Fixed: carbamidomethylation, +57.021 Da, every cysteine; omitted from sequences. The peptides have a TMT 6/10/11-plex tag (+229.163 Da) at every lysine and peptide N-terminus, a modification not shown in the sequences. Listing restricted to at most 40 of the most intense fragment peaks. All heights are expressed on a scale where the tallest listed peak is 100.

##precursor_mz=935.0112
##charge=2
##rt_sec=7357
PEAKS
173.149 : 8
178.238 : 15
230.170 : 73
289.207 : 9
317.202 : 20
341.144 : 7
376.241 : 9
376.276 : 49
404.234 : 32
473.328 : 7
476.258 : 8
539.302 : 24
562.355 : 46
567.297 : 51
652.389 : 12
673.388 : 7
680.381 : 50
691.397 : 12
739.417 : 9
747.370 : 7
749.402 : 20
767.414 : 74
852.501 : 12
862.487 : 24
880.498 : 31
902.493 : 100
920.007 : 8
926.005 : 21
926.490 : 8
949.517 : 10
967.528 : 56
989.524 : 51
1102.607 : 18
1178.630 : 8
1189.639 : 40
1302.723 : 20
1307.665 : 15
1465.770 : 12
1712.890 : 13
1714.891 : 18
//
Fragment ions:
y(1)+ +K: 376.276
y(2)+ +W: 562.355
y(3)+ +E: 691.397
y(5)+ +PN: 902.493
y(6)+ +S: 989.524
y(7)+ +L: 1102.607
y(8)+ +S: 1189.639
y(9)+ +L: 1302.723
b(1)+ +S: 317.202
b(2)+ +S: 404.234
b(3)+ +Y: 567.297
b(4)+ +L: 680.381
b(5)+ +S: 767.414
b(6)+ +L: 880.498
b(7)+ +S: 967.528
b(9)+ +PN: 1178.630
b(10)+ +E: 1307.665
y(3)-H2O+: 673.388
b(5)-H2O+: 749.402
b(6)-H2O+: 862.487
b(7)-H2O+: 949.517
a(1)+: 289.207
a(2)+: 376.241
a(3)+: 539.302
a(4)+: 652.389
a(5)+: 739.417
a(6)+: 852.501
prec-H2O++: 926.005
prec-NH3++: 926.490
int PNE: 341.144
intact tag: 230.170
Match: SSYLSLSPNEWK 99%
Modifications: only the fixed ones
Molecular formula: C80[13C]8H135N17[15N]2O25
Monoisotopic mass: 1868.0086 Da
Precursor error: -0.4 ppm
Bond coverage: 10 of 11
Termini: one end was not made by the enzyme

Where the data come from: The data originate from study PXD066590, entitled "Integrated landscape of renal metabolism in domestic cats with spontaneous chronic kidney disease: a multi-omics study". Sample origin: Felis catus. Sample conditions: material: kidney medulla. The proteins had been digested by trypsin. Instrument | Orbitrap Fusion Lumos.